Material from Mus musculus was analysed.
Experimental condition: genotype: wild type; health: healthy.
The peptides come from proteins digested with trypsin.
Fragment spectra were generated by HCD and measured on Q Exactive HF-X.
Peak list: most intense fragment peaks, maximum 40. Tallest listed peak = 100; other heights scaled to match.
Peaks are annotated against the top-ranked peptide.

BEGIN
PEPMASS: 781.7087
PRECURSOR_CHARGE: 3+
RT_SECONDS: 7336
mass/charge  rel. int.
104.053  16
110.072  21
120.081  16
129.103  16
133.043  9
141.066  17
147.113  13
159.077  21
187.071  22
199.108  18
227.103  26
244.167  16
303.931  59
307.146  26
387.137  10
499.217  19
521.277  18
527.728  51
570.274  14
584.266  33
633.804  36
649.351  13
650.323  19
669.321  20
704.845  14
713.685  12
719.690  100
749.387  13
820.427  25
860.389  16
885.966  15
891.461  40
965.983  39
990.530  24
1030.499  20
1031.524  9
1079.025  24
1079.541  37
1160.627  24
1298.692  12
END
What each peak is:
147.113 → y1 +K
307.146 → y2 +C[+57.0215]
521.277 → y4 +TL
650.323 → y5 +E
749.387 → y6 +V
820.427 → y7 +A
891.461 → y8 +A
990.530 → y9 +V
1160.627 → y11 +GL
649.351 → y12²⁺ +H
885.966 → y16²⁺
965.983 → y17²⁺ +C[+57.0215]
1030.499 → y18²⁺ +E
1079.025 → y19²⁺ +P
719.690 → y19³⁺
187.071 → b2 +AD
129.103 → y1-H2O
159.077 → a2
110.072 → imm(H)
133.043 → imm(C(cam))
Best candidate: ADPEC[+57.0215]C[+57.0215]SILHGLVAAVETLC[+57.0215]K
Posterior probability: 0.99
Modified residues: carbamidomethylation on C5, carbamidomethylation on C6 and carbamidomethylation on C20
Molecular formula: C98H163N27O33S3
Precursor error: -1.1 ppm
Cleavages seen: 14 of 20
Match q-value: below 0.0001
From protein: Integrator complex subunit 13 (IntS13, Q8QZV7)
Residues whose order the peaks leave open: A1-D2, C6-L9, G11-L12, T18-L19